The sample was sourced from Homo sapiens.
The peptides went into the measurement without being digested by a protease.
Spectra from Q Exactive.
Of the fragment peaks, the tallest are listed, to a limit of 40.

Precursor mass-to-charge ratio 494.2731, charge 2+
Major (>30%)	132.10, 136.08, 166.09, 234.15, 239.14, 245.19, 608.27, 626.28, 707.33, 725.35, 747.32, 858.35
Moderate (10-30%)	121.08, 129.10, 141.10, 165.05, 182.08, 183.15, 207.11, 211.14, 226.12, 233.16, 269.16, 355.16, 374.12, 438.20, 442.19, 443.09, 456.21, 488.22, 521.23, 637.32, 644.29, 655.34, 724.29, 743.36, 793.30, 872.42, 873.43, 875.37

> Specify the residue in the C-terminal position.
L/I (leucine or isoleucine).

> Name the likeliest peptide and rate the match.
SPQETTVLL
Match probability: 99%
Next best: none

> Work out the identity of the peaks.
132.10  y1
245.19  y2
442.19  b4
644.29  b6
743.36  b7
626.28  b6-H2O
725.35  b7-H2O
355.16  PQE internal
456.21  PQET internal

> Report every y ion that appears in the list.
y1 and y2.

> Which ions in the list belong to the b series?
b4, b6 and b7.